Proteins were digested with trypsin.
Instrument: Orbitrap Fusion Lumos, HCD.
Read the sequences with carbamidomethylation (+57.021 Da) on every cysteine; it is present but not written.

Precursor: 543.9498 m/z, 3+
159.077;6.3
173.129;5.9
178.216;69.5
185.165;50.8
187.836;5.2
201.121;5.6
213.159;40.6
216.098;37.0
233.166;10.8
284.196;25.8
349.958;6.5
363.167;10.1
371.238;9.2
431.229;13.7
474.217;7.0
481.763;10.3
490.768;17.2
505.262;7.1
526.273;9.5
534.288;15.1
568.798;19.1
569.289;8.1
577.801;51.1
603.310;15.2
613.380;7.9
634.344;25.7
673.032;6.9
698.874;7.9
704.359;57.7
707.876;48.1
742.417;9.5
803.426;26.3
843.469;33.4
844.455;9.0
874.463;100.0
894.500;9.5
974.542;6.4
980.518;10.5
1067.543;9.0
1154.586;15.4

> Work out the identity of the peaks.
371.24	y3
613.38	y4
742.42	y5
843.47	y6
980.52	y7
490.77	y7^2
1067.54	y8
534.29	y8^2
1154.59	y9
577.80	y9^2
634.34	y10^2
707.88	y11^2
216.10	b2
363.17	b3
481.76	y7-H2O^2
568.80	y9-H2O^2
569.29	y9-NH3^2
698.87	y11-H2O^2

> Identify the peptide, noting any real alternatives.
TNFISSHTEK(gg)PVR
Certainty: 99%

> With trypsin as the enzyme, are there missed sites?
No, none.

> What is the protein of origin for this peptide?
Activating signal cointegrator 1 complex subunit 3 (ASCC3, Q8N3C0), residues 1473 to 1485.